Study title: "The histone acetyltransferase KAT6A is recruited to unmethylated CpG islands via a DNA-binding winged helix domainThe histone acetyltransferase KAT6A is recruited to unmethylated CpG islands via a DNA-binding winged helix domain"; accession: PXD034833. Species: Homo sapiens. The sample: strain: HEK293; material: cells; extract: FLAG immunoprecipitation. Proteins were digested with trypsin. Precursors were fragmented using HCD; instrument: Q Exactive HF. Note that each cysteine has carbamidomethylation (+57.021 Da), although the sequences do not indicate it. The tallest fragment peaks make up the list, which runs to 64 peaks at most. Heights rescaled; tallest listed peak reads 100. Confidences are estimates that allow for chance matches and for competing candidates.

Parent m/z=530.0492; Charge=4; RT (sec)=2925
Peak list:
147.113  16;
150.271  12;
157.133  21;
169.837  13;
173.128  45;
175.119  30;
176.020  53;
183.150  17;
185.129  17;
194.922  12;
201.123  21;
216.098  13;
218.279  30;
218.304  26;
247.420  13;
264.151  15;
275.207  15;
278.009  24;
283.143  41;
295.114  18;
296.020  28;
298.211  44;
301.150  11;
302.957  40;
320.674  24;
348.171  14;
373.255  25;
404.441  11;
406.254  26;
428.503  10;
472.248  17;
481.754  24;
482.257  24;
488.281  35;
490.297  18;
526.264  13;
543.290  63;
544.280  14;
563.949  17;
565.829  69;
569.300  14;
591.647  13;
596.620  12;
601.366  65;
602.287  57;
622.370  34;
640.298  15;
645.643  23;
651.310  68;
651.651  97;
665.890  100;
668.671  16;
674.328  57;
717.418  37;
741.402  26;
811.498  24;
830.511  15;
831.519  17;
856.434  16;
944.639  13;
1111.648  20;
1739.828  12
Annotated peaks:
665.89 → y12++
565.83 → y10++
543.29 → b16+++
674.33 → b7
717.42 → y6
622.37 → y11++
490.30 → y4
472.25 → b5
856.43 → b9-H2O
147.11 → y1
275.21 → y2
830.51 → y7
301.15 → internal GDK
Candidate sequences:
1. AKSQGMALSLGDKINLSQKK	almost certain
Chemical formula: C90H161N27O29S
Calculated monoisotopic mass: 2116.1674 Da
Mass error: +0.1 ppm
Matched intensity: 27%
Bond coverage: 10 of 19
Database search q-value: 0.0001
Source protein: Coatomer subunit beta (COPB1, P53618)
Location: 931-950
Measured neutral mass: 2116.168 Da